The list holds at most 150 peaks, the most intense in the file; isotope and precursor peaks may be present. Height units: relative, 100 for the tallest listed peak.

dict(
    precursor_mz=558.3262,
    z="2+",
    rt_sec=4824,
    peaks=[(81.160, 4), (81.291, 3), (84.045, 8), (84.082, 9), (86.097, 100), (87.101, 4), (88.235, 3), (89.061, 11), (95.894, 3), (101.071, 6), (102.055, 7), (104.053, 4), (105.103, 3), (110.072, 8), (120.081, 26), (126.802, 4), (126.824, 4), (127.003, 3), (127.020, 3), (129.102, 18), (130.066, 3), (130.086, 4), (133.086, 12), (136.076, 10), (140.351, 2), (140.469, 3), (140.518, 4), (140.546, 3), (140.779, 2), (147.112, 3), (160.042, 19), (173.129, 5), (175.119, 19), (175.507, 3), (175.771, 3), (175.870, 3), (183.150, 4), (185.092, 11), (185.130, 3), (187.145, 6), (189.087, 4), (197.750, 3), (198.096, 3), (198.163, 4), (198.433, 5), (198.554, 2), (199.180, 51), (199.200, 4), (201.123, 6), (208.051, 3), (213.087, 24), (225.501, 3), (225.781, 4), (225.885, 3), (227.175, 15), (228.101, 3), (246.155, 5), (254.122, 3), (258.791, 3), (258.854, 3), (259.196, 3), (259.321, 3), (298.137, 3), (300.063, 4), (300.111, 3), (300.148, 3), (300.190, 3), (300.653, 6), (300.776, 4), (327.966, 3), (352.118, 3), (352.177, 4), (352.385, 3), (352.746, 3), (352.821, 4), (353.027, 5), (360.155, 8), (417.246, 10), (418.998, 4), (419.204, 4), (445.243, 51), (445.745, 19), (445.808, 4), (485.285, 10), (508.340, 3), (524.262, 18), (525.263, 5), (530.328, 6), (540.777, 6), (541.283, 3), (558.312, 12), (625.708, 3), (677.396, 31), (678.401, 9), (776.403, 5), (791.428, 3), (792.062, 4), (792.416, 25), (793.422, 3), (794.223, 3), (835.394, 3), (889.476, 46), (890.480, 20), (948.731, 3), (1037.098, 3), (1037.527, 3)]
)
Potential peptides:
1. LLPDFLLER - secure
Modifications: none
Calculated mass: 1114.6386 Da
Precursor mass error: -0.7 ppm
Intensity explained: 55%
Cleavages seen: 6 of 8
Taxon: Homo sapiens
Measured neutral mass: 1114.638 Da
Residues the ladder does not order: L7-E8
What each peak is: 86.097 [imm. L/I], 445.243 [y7^2+], 199.180 [a2], 889.476 [y7], 677.396 [y5], 120.081 [imm. F], 792.416 [y6], 213.087 [int PD], 890.480 [y7 isotope], 445.745 [y7^2+ isotope], 175.119 [y1], 227.175 [b2], 185.092 [int PD-28], 417.246 [y3], 678.401 [y5 isotope], 360.155 [int PDF], 84.045 [imm. E-18], 102.055 [imm. E], 530.328 [y4], 87.101 [imm. L/I isotope], 793.422 [y6 isotope]

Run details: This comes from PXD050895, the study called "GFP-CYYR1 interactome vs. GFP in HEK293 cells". Derived from Homo sapiens. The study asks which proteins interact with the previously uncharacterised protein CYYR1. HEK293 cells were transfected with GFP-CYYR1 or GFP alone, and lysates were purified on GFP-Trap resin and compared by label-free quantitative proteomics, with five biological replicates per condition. The sample: strain: HEK293; material: cell lysate; extract: GFP-Trap affinity pull-down. Proteins were cut into peptides with trypsin. The spectra come from Q Exactive HF-X, and fragmentation was by HCD.